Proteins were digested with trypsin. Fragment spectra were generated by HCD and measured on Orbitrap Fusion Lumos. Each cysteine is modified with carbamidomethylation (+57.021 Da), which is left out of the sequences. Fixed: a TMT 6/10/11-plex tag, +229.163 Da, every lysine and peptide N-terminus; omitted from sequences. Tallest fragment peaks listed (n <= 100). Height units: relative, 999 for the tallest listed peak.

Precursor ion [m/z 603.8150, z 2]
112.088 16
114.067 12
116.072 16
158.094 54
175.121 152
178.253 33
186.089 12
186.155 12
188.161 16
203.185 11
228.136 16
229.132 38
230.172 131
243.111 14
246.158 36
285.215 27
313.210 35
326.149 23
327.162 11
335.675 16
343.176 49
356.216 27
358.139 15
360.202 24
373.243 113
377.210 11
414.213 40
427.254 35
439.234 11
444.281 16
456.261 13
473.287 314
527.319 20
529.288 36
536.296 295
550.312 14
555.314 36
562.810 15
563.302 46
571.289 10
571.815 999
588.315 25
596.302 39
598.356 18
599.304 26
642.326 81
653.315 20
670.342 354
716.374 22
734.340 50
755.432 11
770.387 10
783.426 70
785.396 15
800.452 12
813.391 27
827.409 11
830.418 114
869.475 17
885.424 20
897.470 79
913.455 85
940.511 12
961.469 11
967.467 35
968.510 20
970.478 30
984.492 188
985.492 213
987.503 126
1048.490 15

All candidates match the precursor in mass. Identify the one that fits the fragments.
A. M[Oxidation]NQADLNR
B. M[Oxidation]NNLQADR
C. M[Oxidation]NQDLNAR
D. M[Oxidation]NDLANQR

C, which is M[Oxidation]NQDLNAR. Match counts for b and y ions: 5 for A, 4 for B, 10 for C and 4 for D.

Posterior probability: 99%
Fragment assignments: 112.088 [immonium R-NH3], 158.094 [y1-NH3], 175.121 [y1], 229.132 [y2-NH3], 230.172 [intact tag], 246.158 [y2], 343.176 [y3-NH3], 358.139 [internal NQD], 360.202 [y3], 377.210 [b1], 427.254 [b2-CH4SO], 456.261 [y4-NH3], 473.287 [y4], 555.314 [b3-CH4SO], 571.289 [y5-NH3], 571.815 [p-CH4SO++], 588.315 [y5], 670.342 [b4-CH4SO], 716.374 [y6], 734.340 [b4], 783.426 [b5-CH4SO], 813.391 [y7-NH3], 830.418 [y7], 897.470 [b6-CH4SO], 961.469 [b6], 968.510 [b7-CH4SO]